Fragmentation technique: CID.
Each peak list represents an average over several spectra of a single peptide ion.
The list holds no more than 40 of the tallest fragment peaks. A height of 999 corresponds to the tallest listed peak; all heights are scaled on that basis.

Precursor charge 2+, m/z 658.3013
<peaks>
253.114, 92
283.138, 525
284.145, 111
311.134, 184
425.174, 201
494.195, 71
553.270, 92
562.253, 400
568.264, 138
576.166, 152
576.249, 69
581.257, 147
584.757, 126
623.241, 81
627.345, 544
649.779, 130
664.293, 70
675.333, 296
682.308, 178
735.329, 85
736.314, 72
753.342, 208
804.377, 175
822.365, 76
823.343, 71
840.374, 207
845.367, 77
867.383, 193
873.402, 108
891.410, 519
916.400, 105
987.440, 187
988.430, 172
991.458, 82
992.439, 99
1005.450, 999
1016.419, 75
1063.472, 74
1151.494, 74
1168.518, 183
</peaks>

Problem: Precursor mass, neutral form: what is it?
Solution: 1314.588 Da, found by subtracting 1.00728 from the m/z and multiplying the difference by 2.

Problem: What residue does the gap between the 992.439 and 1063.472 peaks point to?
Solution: The two peaks differ by 71.033; this matches alanine (A), residue mass 71.037.

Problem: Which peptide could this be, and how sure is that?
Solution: FYNSEIHTASF
Estimated confidence: very high, 99%
Close rivals: none

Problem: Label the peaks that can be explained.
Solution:
253.114  y2
562.253  y5
675.333  y6
804.377  y7
1005.450  y9
1168.518  y10
584.757  y10++
311.134  b2
425.174  b3
992.439  b8
1063.472  b9
987.440  y9-H2O
988.430  y9-NH3
1151.494  y10-NH3
576.249  y10-NH3++
494.195  b4-H2O
623.241  b5-H2O
736.314  b6-H2O
283.138  a2
649.779  precursor-NH3++
284.145  a2 isotope

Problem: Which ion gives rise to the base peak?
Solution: The signal at m/z 1005.450 is annotated y9: the last 9 residues (NSEIHTASF), charge 1+.

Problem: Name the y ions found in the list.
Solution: y2, y5, y6, y7, y9 and y10.

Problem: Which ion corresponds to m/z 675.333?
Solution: m/z 675.333 = y6; the last 6 residues (IHTASF), charge 1+.